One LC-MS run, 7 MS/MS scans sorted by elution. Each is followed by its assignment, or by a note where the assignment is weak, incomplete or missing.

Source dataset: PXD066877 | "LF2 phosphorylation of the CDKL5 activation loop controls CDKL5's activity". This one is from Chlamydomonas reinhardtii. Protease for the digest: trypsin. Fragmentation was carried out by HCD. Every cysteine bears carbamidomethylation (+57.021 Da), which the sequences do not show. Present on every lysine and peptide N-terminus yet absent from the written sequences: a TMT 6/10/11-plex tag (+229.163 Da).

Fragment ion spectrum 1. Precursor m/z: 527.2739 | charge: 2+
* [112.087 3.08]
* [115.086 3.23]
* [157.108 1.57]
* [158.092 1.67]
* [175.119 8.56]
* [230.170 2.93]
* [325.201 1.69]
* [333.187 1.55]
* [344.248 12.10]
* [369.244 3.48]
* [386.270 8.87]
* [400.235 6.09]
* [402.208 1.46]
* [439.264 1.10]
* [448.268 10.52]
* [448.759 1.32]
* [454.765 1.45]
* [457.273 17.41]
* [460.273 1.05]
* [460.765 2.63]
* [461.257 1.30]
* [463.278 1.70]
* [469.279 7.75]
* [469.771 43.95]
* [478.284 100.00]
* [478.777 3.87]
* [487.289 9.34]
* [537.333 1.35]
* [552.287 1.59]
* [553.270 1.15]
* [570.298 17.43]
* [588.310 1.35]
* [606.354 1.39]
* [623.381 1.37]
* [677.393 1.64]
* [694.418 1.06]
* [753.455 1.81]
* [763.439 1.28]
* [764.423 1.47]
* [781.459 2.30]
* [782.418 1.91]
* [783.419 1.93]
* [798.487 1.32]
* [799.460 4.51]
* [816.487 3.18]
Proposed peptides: {"RPAS[Phospho]ASR": "high"}
Chemical formula: C37[13C]4H74N14[15N]O15P
Calculated monoisotopic mass: 1052.5331 Da
Error: +0.1 ppm
Measured neutral mass: 1052.533 Da
Stretches of unproven order: P2-S4, A5-S6
Ions assigned:
| m/z | ion |
|---|---|
| 112.09 | Imm-R-NH3 |
| 157.11 | y1-H2O |
| 158.09 | y1-NH3 |
| 175.12 | y1 |
| 230.17 | cleaved tag |
| 333.19 | y3 |
| 386.27 | b1 |
| 402.21 | y4-H3PO4 |
| 478.28 | prec-H3PO4²⁺ |
| 537.33 | b3-NH3 |
| 570.30 | y6-H3PO4 |
| 623.38 | b4-H3PO4 |
| 694.42 | b5-H3PO4 |
| 781.46 | b6-H3PO4 |

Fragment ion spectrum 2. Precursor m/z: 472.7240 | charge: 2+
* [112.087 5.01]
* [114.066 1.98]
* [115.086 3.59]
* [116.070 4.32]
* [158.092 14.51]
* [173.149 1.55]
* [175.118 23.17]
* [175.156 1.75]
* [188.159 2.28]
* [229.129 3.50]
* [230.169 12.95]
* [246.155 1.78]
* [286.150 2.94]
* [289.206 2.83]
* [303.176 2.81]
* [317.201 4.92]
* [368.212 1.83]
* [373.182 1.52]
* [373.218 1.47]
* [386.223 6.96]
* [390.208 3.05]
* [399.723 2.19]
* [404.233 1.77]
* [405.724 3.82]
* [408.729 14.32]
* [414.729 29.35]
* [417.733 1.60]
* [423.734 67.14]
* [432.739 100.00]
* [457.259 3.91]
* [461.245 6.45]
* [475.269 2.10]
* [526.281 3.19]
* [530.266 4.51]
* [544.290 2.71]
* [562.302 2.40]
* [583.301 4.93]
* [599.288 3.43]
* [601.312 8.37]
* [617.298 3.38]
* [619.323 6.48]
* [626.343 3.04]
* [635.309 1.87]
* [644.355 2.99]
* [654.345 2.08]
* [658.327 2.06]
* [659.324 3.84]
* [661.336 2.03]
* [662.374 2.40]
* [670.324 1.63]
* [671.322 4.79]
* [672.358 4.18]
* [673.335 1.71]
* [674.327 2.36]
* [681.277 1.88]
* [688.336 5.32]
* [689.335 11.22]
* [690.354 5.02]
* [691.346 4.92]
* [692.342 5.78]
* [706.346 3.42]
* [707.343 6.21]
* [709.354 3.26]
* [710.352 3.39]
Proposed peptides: {"SS[Phospho]ASGAR": "fairly high", "SSAS[Phospho]GAR": "very low"}
Localization is not certain.
Chemical formula: C31[13C]4H63N11[15N]O16P
Calculated monoisotopic mass: 943.4327 Da
Error: +0.8 ppm
Organism: Chlamydomonas reinhardtii
Measured neutral mass: 943.433 Da
Stretches of unproven order: none
Ions assigned (first sequence):
| m/z | ion |
|---|---|
| 112.09 | Imm-R-NH3 |
| 158.09 | y1-NH3 |
| 175.12 | y1 |
| 229.13 | y2-NH3 |
| 230.17 | cleaved tag |
| 246.16 | y2 |
| 286.15 | y3-NH3 |
| 289.21 | a1 |
| 303.18 | y3 |
| 317.20 | b1 |
| 373.18 | y4-NH3 |
| 386.22 | b2-H3PO4 |
| 390.21 | y4 |
| 423.73 | prec-H3PO4²⁺ |
| 457.26 | b3-H3PO4 |
| 461.25 | y5 |
| 530.27 | y6-H3PO4 |
| 544.29 | b4-H3PO4 |
| 601.31 | b5-H3PO4 |
| 681.28 | b5-H2O |

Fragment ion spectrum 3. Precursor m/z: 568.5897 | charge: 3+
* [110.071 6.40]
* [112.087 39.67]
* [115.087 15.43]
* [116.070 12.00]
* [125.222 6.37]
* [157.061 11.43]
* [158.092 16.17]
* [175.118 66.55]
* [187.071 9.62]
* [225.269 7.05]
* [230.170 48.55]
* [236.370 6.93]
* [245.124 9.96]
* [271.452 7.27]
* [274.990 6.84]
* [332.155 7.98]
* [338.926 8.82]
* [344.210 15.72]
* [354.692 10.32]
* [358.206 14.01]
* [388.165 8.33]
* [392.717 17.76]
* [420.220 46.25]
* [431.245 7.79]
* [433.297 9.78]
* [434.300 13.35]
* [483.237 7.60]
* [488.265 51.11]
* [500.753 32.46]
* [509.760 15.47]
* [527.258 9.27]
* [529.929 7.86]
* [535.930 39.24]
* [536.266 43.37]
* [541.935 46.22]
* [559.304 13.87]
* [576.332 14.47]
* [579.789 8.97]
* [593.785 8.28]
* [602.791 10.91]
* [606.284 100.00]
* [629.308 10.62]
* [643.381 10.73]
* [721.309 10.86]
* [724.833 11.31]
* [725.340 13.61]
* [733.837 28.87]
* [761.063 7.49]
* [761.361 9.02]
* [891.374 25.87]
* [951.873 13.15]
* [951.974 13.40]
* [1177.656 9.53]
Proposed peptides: {"NSGARS[Phospho]TDGEASSR": "fairly high", "NSGARST[Phospho]DGEASSR": "very low"}
Localization is not certain.
Chemical formula: C59[13C]4H108N22[15N]O30P
Calculated monoisotopic mass: 1702.7475 Da
Error: -0.1 ppm
Organism: Chlamydomonas reinhardtii
Measured neutral mass: 1702.747 Da
Stretches of unproven order: S6-T7, G9-E10, A11-S13
Ions assigned (first sequence):
| m/z | ion |
|---|---|
| 112.09 | Imm-R-NH3 |
| 158.09 | y1-NH3 |
| 175.12 | y1 |
| 187.07 | int(GE) |
| 230.17 | cleaved tag |
| 245.12 | y2-NH3 |
| 332.16 | y3-NH3 |
| 344.21 | b1 |
| 358.21 | b5²⁺ |
| 392.72 | b6-H3PO4²⁺ |
| 420.22 | y4 |
| 431.25 | b2 |
| 488.27 | b3 |
| 500.75 | b8-H3PO4²⁺ |
| 535.93 | prec-H3PO4³⁺ |
| 536.27 | prec-H3PO4³⁺ 13C |
| 559.30 | b4 |
| 593.79 | b10-H3PO4²⁺ |
| 606.28 | y6 |
| 629.31 | b11-H3PO4²⁺ |
| 721.31 | y7 |
| 891.37 | y9-H3PO4 |

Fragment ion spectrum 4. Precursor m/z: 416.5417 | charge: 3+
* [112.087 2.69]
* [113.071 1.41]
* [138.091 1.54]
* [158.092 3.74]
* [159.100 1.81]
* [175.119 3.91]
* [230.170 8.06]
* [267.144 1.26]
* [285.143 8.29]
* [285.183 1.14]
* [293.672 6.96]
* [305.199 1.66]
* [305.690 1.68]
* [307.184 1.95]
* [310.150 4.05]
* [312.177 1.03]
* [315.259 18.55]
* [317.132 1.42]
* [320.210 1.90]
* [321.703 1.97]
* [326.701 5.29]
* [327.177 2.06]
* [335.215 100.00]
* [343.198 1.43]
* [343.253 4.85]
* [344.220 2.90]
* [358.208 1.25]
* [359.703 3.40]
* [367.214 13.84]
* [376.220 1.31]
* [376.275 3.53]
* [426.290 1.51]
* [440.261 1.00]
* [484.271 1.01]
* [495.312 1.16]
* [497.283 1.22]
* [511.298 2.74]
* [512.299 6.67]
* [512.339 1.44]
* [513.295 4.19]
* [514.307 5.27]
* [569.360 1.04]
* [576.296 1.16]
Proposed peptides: {"QGSIS[Phospho]GPHR": "medium", "QGS[Phospho]ISGPHR": "very low"}
Localization is not certain.
Organism: Chlamydomonas reinhardtii
Measured neutral mass: 1246.603 Da
Ions assigned (first sequence):
| m/z | ion |
|---|---|
| 112.09 | Imm-R-NH3 |
| 158.09 | y1-NH3 |
| 175.12 | y1 |
| 230.17 | cleaved tag |
| 312.18 | y2 |
| 317.13 | y5²⁺ |
| 484.27 | b3-H2O |

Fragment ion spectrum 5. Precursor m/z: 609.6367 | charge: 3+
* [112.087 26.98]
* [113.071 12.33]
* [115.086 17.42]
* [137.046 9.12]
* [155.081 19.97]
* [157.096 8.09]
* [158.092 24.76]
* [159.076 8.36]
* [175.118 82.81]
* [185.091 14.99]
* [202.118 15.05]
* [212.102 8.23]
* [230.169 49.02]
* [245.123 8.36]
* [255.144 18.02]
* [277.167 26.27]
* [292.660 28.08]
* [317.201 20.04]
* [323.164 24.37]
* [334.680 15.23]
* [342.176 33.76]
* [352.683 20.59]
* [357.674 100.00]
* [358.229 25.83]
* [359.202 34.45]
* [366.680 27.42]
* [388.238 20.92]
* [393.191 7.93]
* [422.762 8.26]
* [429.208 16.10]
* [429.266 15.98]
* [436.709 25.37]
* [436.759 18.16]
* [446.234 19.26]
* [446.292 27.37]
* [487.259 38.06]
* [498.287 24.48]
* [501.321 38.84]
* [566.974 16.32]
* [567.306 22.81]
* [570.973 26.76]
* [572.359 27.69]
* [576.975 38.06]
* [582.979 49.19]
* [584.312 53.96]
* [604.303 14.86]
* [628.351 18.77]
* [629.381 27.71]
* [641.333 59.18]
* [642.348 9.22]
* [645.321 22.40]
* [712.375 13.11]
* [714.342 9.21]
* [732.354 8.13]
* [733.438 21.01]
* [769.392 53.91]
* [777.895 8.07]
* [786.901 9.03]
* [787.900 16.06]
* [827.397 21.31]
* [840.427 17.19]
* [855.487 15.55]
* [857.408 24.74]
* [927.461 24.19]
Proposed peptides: {"SALAGSRPSS[Phospho]GTPSSR": "medium", "SALAGSRPS[Phospho]SGTPSSR": "very low"}
Localization is not certain.
Organism: Chlamydomonas reinhardtii
Measured neutral mass: 1825.888 Da
Ions assigned (first sequence):
| m/z | ion |
|---|---|
| 112.09 | Imm-R-NH3 |
| 158.09 | y1-NH3 |
| 175.12 | y1 |
| 230.17 | cleaved tag |
| 245.12 | y2-NH3 |
| 317.20 | b1 |
| 388.24 | b2 |
| 429.21 | y4-NH3 |
| 436.76 | b7²⁺ |
| 446.23 | y4 |
| 501.32 | b3 |
| 572.36 | b4 |
| 576.98 | prec-H3PO4³⁺ |
| 604.30 | y6 |
| 629.38 | b5 |
| 642.35 | b12-H3PO4²⁺ |
| 855.49 | b7-NH3 |
| 857.41 | y9-H3PO4 |

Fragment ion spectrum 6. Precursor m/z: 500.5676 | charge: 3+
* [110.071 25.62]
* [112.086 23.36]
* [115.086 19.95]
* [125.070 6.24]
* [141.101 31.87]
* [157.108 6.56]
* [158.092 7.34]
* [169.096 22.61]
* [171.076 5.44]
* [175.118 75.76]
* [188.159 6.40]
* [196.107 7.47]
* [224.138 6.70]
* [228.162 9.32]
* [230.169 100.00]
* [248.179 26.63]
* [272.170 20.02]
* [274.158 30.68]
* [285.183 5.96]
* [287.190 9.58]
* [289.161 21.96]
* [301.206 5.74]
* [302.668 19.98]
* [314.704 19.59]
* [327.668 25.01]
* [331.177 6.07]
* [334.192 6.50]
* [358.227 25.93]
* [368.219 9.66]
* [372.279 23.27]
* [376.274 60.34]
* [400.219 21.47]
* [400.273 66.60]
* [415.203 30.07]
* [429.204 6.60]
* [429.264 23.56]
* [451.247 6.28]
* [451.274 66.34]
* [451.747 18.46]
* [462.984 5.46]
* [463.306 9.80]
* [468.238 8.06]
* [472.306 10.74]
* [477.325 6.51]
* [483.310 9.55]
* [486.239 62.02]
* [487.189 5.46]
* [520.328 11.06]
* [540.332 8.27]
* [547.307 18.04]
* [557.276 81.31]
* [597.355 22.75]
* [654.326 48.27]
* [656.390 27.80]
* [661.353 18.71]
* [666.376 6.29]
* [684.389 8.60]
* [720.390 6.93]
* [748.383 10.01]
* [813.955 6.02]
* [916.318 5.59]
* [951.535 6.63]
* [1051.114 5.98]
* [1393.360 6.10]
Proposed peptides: {"GLM[Oxidation]GGSPAAGS[Phospho]NR": "high"}
Chemical formula: C54[13C]4H100N18[15N]O23PS
Calculated monoisotopic mass: 1498.6802 Da
Error: +0.5 ppm
Organism: Chlamydomonas reinhardtii
Measured neutral mass: 1498.681 Da
Stretches of unproven order: P7-S11
Ions assigned:
| m/z | ion |
|---|---|
| 112.09 | Imm-R-NH3 |
| 157.11 | y1-H2O |
| 158.09 | y1-NH3 |
| 175.12 | y1 |
| 230.17 | cleaved tag |
| 287.19 | b1 |
| 289.16 | y2 |
| 327.67 | y7-H3PO4²⁺ |
| 372.28 | a2 |
| 400.27 | b2 |
| 415.20 | y4-H3PO4 |
| 483.31 | b3-CH4SO |
| 486.24 | y5-H3PO4 |
| 540.33 | b4-CH4SO |
| 547.31 | b3 |
| 557.28 | y6-H3PO4 |
| 597.36 | b5-CH4SO |
| 654.33 | y7-H3PO4 |
| 661.35 | b5 |
| 684.39 | b6-CH4SO |
| 720.39 | a6 |
| 748.38 | b6 |

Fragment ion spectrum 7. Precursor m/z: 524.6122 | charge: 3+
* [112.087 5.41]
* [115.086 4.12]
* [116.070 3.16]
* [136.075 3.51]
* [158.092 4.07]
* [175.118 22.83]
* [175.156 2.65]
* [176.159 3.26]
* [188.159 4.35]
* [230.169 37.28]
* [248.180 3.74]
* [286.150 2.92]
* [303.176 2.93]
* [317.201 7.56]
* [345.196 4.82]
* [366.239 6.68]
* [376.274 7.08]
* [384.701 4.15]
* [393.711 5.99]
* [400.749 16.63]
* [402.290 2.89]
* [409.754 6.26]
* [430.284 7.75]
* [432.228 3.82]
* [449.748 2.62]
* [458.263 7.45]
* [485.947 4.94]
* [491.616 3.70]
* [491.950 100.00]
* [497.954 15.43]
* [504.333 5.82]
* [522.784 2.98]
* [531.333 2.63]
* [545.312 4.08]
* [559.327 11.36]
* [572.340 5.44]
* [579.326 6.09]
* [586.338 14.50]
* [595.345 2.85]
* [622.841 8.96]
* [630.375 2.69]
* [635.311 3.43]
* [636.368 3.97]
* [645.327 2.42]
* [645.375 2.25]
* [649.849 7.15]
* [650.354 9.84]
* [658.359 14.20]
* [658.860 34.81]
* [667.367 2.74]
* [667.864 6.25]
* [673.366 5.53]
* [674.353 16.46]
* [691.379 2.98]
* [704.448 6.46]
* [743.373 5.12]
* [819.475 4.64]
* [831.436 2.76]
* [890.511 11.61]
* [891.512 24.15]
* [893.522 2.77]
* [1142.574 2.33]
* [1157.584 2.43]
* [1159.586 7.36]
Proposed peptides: {"SLEDS[Phospho]AKQR": "high"}
Chemical formula: C57[13C]8H113N16[15N]2O24P
Calculated monoisotopic mass: 1570.8122 Da
Error: +1.6 ppm
Organism: Chlamydomonas reinhardtii
Measured neutral mass: 1570.815 Da
Stretches of unproven order: A6-K7
Ions assigned:
| m/z | ion |
|---|---|
| 112.09 | Imm-R-NH3 |
| 158.09 | y1-NH3 |
| 175.12 | y1 |
| 230.17 | cleaved tag |
| 286.15 | y2-NH3 |
| 303.18 | y2 |
| 317.20 | b1 |
| 366.24 | y4²⁺ |
| 400.75 | y5-H3PO4²⁺ |
| 402.29 | a2 |
| 430.28 | b2 |
| 458.26 | y6-H3PO4²⁺ |
| 491.95 | prec-H3PO4³⁺ |
| 522.78 | y7-H3PO4²⁺ |
| 531.33 | a3 |
| 559.33 | b3 |
| 579.33 | y8-H3PO4²⁺ |
| 586.34 | b7-H3PO4²⁺ |
| 674.35 | b4 |
| 743.37 | b5-H3PO4 |